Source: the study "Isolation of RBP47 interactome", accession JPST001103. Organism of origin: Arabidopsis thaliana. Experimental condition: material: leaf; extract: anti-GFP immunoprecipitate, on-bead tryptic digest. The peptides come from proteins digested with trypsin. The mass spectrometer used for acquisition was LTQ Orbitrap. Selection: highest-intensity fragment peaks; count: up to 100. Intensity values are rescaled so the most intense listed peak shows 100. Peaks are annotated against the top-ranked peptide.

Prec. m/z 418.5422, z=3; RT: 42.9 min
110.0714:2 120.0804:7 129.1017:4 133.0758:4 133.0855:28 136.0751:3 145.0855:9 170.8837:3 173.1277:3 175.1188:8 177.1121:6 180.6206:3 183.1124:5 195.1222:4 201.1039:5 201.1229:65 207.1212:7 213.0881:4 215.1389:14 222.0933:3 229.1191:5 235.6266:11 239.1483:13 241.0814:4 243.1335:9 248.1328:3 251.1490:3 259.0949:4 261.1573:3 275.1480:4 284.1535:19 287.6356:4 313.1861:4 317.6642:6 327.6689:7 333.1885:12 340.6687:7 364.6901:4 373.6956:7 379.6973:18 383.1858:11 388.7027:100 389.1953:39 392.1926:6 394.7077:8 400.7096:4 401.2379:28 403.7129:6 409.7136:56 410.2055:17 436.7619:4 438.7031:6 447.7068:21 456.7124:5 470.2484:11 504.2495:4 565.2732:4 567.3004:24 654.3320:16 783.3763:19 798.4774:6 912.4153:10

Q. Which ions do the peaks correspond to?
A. 110.0714 immonium H, 175.1188 y1, 201.1229 a2, 229.1191 b2, 235.6266 y4++, 275.1480 y5-H2O++, 284.1535 y5++, 327.6689 y6++, 333.1885 y3, 383.1858 y7-H2O++, 392.1926 y7++, 447.7068 y8-H2O++, 456.7124 y8++, 470.2484 y4, 504.2495 y9-H2O++, 567.3004 y5, 654.3320 y6, 783.3763 y7, 912.4153 y8

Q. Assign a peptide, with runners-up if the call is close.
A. DLIEESPHSAR
Probability correct: 99%
Runners-up: nothing close

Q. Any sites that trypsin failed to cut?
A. None present.

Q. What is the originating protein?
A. Actin-related protein 4 (ARP4, Q84M92), residues 379 to 389; it is shared, with other genes numbering 3.

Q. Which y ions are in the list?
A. y1, y3, y4, y5, y6, y7 and y8.